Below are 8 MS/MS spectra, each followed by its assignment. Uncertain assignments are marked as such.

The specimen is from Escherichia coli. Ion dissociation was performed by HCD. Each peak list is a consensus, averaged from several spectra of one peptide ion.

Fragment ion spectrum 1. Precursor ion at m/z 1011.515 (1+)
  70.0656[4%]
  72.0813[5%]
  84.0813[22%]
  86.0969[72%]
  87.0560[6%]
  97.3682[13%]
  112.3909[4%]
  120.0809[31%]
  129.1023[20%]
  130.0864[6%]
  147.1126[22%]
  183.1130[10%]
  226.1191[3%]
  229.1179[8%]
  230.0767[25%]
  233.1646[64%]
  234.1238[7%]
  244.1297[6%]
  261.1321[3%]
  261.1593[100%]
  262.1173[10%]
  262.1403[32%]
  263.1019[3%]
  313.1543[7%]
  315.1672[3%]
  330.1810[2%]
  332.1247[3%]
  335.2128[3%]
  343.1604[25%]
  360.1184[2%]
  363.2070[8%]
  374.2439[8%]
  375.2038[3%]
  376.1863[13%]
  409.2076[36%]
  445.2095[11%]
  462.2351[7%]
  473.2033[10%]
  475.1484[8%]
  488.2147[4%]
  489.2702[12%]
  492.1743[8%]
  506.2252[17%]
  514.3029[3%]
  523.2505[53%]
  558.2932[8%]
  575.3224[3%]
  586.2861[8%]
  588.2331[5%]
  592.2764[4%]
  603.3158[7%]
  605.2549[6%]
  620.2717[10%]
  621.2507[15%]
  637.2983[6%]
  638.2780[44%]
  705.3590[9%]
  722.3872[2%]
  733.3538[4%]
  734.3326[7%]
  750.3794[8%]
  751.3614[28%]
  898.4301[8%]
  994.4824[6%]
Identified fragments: 147.11 [y1] | 262.14 [y2] | 409.21 [y3] | 523.25 [y4] | 638.28 [y5] | 751.36 [y6] | 898.43 [y7] | 261.16 [b2] | 374.24 [b3] | 489.27 [b4] | 603.32 [b5] | 750.38 [b6] | 129.10 [y1-H2O] | 244.13 [y2-H2O] | 506.23 [y4-NH3] | 620.27 [y5-H2O] | 621.25 [y5-NH3] | 734.33 [y6-NH3] | 586.29 [b5-NH3] | 733.35 [b6-NH3] | 233.16 [a2] | 575.32 [a5] | 722.39 [a6] | 994.48 [p-NH3] | 229.12 [internal ID] | 230.08 [internal DN] | 234.12 [internal NF-CO] | 262.12 [internal NF] | 263.10 [internal FD] | 343.16 [internal IDN] | 376.19 [internal FID] | 492.17 [internal DNFD] | 84.08 [Imm-K-NH3] | 86.10 [Imm-L/I] | 87.06 [Imm-N] | 120.08 [Imm-F]
Assignment: LFIDNFDK, probability 0.99
PTMs: none
Share of listed intensity explained: 82%
Residues whose order the peaks leave open: none

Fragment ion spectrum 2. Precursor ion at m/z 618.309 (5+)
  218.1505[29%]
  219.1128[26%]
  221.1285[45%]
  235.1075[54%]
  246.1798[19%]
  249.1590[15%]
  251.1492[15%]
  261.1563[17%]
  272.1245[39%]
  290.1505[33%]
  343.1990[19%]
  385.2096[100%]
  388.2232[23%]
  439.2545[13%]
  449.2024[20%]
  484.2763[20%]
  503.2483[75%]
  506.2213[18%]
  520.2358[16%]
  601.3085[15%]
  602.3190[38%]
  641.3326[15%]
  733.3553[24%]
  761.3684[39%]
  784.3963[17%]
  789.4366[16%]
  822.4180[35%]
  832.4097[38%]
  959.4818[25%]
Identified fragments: 218.15 [y2] | 822.42 [y8] | 959.48 [y9] | 385.21 [b4] | 484.28 [b5] | 272.12 [internal GVD] | 449.20 [internal DVYA]
Assignment: LGVDVYAVSTDTHFTHKAWHSSSETIAK, probability 0.60

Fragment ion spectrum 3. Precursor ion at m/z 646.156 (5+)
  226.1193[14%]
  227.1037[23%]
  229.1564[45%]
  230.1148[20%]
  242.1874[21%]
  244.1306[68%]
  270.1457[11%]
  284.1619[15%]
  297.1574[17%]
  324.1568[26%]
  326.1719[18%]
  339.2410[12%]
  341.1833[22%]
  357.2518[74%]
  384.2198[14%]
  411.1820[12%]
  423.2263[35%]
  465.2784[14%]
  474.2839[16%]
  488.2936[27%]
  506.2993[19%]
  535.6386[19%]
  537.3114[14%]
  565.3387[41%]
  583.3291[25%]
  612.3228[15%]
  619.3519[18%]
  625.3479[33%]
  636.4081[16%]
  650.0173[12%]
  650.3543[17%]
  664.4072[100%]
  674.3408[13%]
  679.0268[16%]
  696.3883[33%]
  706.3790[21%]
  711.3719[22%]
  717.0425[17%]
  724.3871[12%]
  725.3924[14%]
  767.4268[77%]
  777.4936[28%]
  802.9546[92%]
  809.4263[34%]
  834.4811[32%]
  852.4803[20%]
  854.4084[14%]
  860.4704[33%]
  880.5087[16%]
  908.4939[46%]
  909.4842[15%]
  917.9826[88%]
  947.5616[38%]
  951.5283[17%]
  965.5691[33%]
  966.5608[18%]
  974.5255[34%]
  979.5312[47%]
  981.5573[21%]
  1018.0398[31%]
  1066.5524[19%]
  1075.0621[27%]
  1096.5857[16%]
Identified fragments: 357.25 [y3] | 488.29 [y4] | 625.35 [y5] | 696.39 [y6] | 767.43 [y7] | 384.22 [y7++] | 880.51 [y8] | 981.56 [y9] | 1096.59 [y10] | 802.95 [y15++] | 535.64 [y15+++] | 917.98 [y17++] | 612.32 [y17+++] | 974.53 [y18++] | 650.02 [y18+++] | 1018.04 [y19++] | 679.03 [y19+++] | 1075.06 [y20++] | 717.04 [y20+++] | 242.19 [b2] | 339.24 [b3] | 565.34 [b5] | 664.41 [b6] | 777.49 [b7] | 965.57 [b9] | 860.47 [b16++] | 1066.55 [y20-NH3++] | 947.56 [b9-H2O] | 474.28 [b9-H2O++] | 636.41 [a6] | 227.10 [internal PE] | 324.16 [internal PPE] | 326.17 [internal PEV] | 411.18 [internal AAHM] | 423.23 [internal PPEV] | 650.35 [y18+++ iso1] | 966.56 [b9 iso1]
Assignment: KIPPEVLTSLNSIDDPARLADTIAAHMPLK, probability 0.99
PTMs: none
Share of listed intensity explained: 66%
Residues whose order the peaks leave open: K1-I2, P4-E5, T8-S9, A17-A20, P28-K30

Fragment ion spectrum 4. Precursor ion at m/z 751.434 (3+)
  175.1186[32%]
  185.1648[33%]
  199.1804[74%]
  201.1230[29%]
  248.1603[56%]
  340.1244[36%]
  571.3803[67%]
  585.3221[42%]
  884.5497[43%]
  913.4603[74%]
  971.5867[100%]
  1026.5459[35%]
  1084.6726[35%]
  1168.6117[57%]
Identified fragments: 248.16 [y2] | 571.38 [y5] | 884.55 [y8] | 971.59 [y9] | 1084.67 [y10] | 585.32 [b5] | 913.46 [b9] | 1026.55 [b10] | 1168.61 [b12] | 201.12 [internal IS]
Assignment: KLLDN[Deamidated]AAADLAAISGQKPLITK, probability 0.90
PTMs: deamidation on N5
Share of listed intensity explained: 76%
Residues whose order the peaks leave open: K1-N5, A6-D9, G15-K17, P18-I20, T21-K22

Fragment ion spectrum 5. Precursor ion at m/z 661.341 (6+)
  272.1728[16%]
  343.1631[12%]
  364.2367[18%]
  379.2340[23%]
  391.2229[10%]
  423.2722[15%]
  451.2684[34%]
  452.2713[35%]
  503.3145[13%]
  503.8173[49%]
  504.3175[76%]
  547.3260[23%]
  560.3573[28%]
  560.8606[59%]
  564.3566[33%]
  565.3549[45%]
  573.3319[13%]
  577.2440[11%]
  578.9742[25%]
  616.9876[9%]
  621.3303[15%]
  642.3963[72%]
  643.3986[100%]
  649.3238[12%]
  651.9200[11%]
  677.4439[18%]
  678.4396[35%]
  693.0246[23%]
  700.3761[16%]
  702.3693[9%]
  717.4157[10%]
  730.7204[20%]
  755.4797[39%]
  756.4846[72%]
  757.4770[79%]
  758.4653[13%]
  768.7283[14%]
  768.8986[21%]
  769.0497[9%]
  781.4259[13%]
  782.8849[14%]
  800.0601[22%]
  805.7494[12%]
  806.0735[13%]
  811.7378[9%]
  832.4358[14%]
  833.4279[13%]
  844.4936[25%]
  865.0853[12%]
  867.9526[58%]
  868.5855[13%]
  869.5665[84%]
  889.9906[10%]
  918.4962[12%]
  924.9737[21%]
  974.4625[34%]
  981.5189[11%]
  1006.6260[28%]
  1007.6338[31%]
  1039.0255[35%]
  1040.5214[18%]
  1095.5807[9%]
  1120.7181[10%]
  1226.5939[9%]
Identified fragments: 621.33 [y10++] | 974.46 [y16++] | 865.09 [y21+++] | 717.42 [b7] | 451.27 [b9++]
Assignment: KTSSLSILAIAGVEPYQEKPGEEYMNEAQLAHFRR, probability 0.60

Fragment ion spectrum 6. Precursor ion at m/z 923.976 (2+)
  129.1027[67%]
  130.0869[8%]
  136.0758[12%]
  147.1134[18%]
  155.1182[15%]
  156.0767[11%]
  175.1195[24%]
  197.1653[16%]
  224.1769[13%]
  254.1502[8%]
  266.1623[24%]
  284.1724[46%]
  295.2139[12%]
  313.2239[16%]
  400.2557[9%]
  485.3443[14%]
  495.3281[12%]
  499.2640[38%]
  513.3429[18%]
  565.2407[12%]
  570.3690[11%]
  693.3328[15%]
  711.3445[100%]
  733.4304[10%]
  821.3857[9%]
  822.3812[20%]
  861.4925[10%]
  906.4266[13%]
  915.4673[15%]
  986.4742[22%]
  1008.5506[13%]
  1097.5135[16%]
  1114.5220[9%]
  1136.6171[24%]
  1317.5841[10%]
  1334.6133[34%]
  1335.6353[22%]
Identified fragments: 147.11 [y1] | 284.17 [y2] | 499.26 [y4] | 711.34 [y6] | 986.47 [y8] | 1114.52 [y9] | 1334.61 [y11] | 313.22 [b3] | 400.26 [b4] | 513.34 [b5] | 570.37 [b6] | 733.43 [b7] | 861.49 [b8] | 1008.55 [b9] | 1136.62 [b10] | 129.10 [y1-H2O] | 130.09 [y1-NH3] | 266.16 [y2-H2O] | 693.33 [y6-H2O] | 821.39 [y7-H2O] | 822.38 [y7-NH3] | 1097.51 [y9-NH3] | 1317.58 [y11-NH3] | 224.18 [b2-H2O] | 295.21 [b3-H2O] | 495.33 [b5-H2O] | 485.34 [a5] | 915.47 [p-NH3++] | 565.24 [internal PDSQH] | 136.08 [Imm-Y] | 1335.64 [y11 iso1]
Assignment: KLASLGYQFQPDSQHK, probability 0.99
PTMs: none
Share of listed intensity explained: 88%
Residues whose order the peaks leave open: K1-A3, P11-D12, S13-Q14

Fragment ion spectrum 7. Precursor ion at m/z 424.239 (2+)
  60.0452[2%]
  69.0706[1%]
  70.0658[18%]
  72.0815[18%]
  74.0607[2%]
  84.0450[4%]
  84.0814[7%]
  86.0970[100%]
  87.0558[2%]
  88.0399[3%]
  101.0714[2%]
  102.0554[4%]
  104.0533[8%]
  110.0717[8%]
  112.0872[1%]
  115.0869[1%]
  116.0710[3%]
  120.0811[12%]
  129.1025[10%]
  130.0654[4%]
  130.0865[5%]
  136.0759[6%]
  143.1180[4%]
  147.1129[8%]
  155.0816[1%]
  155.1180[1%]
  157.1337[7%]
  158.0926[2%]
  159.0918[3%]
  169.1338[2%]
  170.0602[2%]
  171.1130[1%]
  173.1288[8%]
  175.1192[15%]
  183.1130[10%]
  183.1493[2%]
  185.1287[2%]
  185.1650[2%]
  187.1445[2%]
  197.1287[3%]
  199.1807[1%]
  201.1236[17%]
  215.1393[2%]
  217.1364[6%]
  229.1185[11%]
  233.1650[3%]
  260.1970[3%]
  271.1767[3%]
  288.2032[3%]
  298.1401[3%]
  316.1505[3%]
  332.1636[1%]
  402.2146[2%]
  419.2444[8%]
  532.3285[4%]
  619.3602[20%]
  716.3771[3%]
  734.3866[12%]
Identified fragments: 175.12 [y1] | 288.20 [y2] | 419.24 [y3] | 532.33 [y4] | 619.36 [y5] | 734.39 [y6] | 229.12 [b2] | 316.15 [b3] | 158.09 [y1-NH3] | 271.18 [y2-NH3] | 402.21 [y3-NH3] | 716.38 [y6-H2O] | 298.14 [b3-H2O] | 201.12 [a2] | 332.16 [internal SLM] | 60.05 [Imm-S] | 86.10 [Imm-L/I] | 88.04 [Imm-D] | 104.05 [Imm-M] | 112.09 [Imm-R-NH3]
Assignment: LDSLMLR, probability 0.99
PTMs: none
Share of listed intensity explained: 55%
Residues whose order the peaks leave open: none

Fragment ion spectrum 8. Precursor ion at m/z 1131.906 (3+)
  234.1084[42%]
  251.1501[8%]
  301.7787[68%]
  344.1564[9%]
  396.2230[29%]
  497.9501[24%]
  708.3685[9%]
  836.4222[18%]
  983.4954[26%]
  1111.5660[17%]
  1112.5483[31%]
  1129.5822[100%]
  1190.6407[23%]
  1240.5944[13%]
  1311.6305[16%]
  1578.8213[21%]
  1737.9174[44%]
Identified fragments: 234.11 [y2] | 1129.58 [y11] | 251.15 [b2] | 708.37 [b6] | 836.42 [b7] | 983.50 [b8] | 1240.59 [b10] | 1311.63 [b11] | 344.16 [y3-H2O] | 1111.57 [y11-H2O] | 396.22 [internal PGIQ]
Assignment: LHSEQLQFEQAQTQQAAVQVPGIQTLGTQSQ, probability 0.90
PTMs: none
Share of listed intensity explained: 58%
Residues whose order the peaks leave open: L1-H2, S3-L6, E9-Q10, Q12-V20, P21-Q29, S30-Q31